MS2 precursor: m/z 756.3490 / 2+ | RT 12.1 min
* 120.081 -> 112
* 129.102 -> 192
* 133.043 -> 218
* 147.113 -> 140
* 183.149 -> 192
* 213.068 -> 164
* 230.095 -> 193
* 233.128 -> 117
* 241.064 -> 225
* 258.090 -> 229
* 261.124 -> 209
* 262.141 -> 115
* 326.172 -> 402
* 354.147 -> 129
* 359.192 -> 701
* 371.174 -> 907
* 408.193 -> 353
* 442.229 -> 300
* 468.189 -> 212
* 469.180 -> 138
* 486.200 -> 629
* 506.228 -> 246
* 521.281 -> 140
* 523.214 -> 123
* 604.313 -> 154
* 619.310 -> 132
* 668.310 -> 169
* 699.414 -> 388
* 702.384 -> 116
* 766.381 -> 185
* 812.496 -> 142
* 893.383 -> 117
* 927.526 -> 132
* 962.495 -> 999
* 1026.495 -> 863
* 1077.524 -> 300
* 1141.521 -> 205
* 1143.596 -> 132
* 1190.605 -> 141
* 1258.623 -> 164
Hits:
1. C[Carbamidomethyl]PLDPYFIM[Oxidation]PDK | 99%
Calculated mass: 1510.6836 Da
Intensity explained: 80%
Backbone bonds with an ion: 9 of 11
Order not shown by the fragments: C1-P2, P5-Y6
Marked peaks: 147.113 -> y1, 262.141 -> y2, 359.192 -> y3, 506.228 -> y4, 619.310 -> y5, 766.381 -> y6, 1026.495 -> y8, 1141.521 -> y9, 258.090 -> b2, 371.174 -> b3, 486.200 -> b4, 893.383 -> b7, 129.102 -> y1-H2O, 442.229 -> y4-CH4SO, 702.384 -> y6-CH4SO, 962.495 -> y8-CH4SO, 1077.524 -> y9-CH4SO, 1190.605 -> y10-CH4SO, 468.189 -> b4-H2O, 133.043 -> a1, 230.095 -> a2, 233.128 -> internal PY-CO, 261.124 -> internal PY, 326.172 -> internal PLD, 408.193 -> internal PYF, 523.214 -> internal DPYF, 668.310 -> internal PYFIM[Oxidation], 120.081 -> imm. F

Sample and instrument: Peptides were produced with trypsin as the protease. The data come from Orbitrap Fusion Lumos.